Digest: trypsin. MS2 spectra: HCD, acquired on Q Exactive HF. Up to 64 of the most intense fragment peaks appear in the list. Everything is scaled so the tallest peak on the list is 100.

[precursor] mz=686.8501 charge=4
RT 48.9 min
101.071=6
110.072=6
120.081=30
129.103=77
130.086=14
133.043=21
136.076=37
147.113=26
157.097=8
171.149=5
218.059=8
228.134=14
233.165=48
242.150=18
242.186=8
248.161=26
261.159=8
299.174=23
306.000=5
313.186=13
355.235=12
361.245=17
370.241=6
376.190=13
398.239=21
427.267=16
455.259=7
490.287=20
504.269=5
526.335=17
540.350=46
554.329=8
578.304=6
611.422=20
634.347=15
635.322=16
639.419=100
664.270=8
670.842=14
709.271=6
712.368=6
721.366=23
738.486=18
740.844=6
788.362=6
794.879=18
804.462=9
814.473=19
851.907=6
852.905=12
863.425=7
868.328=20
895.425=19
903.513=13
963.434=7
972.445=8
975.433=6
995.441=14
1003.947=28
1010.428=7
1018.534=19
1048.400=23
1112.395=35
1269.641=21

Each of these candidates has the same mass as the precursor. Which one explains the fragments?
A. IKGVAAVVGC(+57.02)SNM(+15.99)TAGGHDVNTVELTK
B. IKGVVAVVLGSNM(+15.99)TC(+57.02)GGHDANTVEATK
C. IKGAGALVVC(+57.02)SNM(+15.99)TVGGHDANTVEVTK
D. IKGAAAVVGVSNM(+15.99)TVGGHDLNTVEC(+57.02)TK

A, which is IKGVAAVVGC(+57.02)SNM(+15.99)TAGGHDVNTVELTK. Totals of matched b and y ions: 20 for A, 3 for B, 5 for C and 4 for D.

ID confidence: 99%
Matched peaks:
* 639.419 = b7
* 129.103 = y1-H2O
* 540.350 = b6
* 1003.947 = y19^2
* 147.113 = y1
* 248.161 = y2
* 721.366 = y14^2
* 133.043 = C(cam) immonium
* 1269.641 = y12
* 611.422 = a7
* 490.287 = y4
* 895.425 = y17^2
* 1018.534 = y9
* 738.486 = b8
* 242.150 = int(VAA)
* 794.879 = y15^2
* 361.245 = y3
* 635.322 = y12^2
* 670.842 = y13^2
* 130.086 = y1-NH3
* 995.441 = y19-NH3^2
* 228.134 = int(GVA)
* 903.513 = y8
* 157.097 = int(GV)
* 218.059 = int(GC(+57.02))
* 242.186 = b2
* 863.425 = y17-CH4SO^2
* 712.368 = y14-H2O^2
* 851.907 = y16^2
* 578.304 = y10^2
* 975.433 = y18^2
* 110.072 = H immonium